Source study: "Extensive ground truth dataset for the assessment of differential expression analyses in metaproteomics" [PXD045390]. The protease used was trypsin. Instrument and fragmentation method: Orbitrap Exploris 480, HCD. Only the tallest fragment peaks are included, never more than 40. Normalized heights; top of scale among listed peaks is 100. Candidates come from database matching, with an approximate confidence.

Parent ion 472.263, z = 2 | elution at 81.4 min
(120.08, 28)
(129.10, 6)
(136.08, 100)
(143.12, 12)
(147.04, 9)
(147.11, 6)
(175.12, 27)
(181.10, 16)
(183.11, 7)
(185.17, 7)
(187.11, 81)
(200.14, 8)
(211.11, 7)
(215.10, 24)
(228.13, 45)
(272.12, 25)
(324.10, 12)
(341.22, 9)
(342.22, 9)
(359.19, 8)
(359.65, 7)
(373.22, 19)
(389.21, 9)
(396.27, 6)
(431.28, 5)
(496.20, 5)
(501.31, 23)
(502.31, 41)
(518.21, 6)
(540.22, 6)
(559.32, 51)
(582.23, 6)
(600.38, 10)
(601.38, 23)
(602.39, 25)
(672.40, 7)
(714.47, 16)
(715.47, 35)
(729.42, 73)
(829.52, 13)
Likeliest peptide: DVGLGIVDR
Posterior probability: 0.99
Theoretical neutral mass: 942.5134 Da | Cleavages seen: 5 of 8 | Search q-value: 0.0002
Explained peaks:
- 187.11: a2
- 729.42: y7
- 559.32: y5
- 228.13: internal GLG
- 175.12: y1
- 272.12: b3
- 215.10: b2
- 389.21: y3
- 341.22: internal GLGI
- 672.40: y6